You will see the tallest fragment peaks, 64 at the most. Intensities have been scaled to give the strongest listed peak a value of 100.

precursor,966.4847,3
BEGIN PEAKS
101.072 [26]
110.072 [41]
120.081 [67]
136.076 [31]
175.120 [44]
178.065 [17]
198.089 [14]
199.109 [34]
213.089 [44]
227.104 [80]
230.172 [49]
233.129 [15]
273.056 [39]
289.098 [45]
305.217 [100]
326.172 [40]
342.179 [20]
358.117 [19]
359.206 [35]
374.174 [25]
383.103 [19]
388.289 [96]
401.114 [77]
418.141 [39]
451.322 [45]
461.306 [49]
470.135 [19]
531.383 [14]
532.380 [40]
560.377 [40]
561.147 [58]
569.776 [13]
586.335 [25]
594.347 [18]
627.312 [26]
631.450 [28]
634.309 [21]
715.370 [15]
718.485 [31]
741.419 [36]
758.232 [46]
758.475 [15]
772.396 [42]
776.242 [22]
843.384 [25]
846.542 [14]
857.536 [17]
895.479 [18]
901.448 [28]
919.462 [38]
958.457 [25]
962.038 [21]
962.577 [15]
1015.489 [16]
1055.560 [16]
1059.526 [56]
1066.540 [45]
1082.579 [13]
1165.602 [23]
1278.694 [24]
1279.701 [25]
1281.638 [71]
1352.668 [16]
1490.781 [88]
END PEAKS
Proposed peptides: {"(+304.21)-TSTFC(+57.02)GTPEFLAPEVLTDTSYTR": "90%"}
Mods: a TMTpro tag on the N-terminus and carbamidomethylation on C5
Chemical formula: C122[13C]7H198N28[15N]2O43S
Calculated mass: 2896.4125 Da
Intensity explained: 25%
Cleavages seen: 11 of 22
Species: Mus musculus
Neutral mass: 2896.432 Da
Residues whose order the peaks leave open: T1-T3, P8-L11, P13-E14, V15-L16, T17-D18, T19-T22
What each peak is:
BEGIN PEAKS
101.072 [26] = n/a
110.072 [41] = n/a
120.081 [67] = immonium F
136.076 [31] = immonium Y
175.120 [44] = y1
178.065 [17] = n/a
198.089 [14] = n/a
199.109 [34] = n/a
213.089 [44] = n/a
227.104 [80] = n/a
230.172 [49] = n/a
233.129 [15] = n/a
273.056 [39] = n/a
289.098 [45] = n/a
305.217 [100] = intact tag
326.172 [40] = n/a
342.179 [20] = n/a
358.117 [19] = n/a
359.206 [35] = n/a
374.174 [25] = n/a
383.103 [19] = n/a
388.289 [96] = n/a
401.114 [77] = n/a
418.141 [39] = n/a
451.322 [45] = n/a
461.306 [49] = n/a
470.135 [19] = n/a
531.383 [14] = n/a
532.380 [40] = n/a
560.377 [40] = n/a
561.147 [58] = n/a
569.776 [13] = n/a
586.335 [25] = n/a
594.347 [18] = b3
627.312 [26] = y5
631.450 [28] = n/a
634.309 [21] = n/a
715.370 [15] = n/a
718.485 [31] = n/a
741.419 [36] = b4
758.232 [46] = n/a
758.475 [15] = n/a
772.396 [42] = n/a
776.242 [22] = n/a
843.384 [25] = y7
846.542 [14] = n/a
857.536 [17] = n/a
895.479 [18] = n/a
901.448 [28] = b5
919.462 [38] = n/a
958.457 [25] = b6
962.038 [21] = n/a
962.577 [15] = n/a
1015.489 [16] = n/a
1055.560 [16] = y9
1059.526 [56] = b7
1066.540 [45] = n/a
1082.579 [13] = n/a
1165.602 [23] = n/a
1278.694 [24] = n/a
1279.701 [25] = n/a
1281.638 [71] = y11
1352.668 [16] = y12
1490.781 [88] = n/a
END PEAKS

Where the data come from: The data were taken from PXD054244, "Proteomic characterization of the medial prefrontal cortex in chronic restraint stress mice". organism=Mus musculus. Recorded for this sample: material: medial prefrontal cortex. The peptides result from digestion with trypsin. Instrument for these spectra: Orbitrap Fusion Lumos.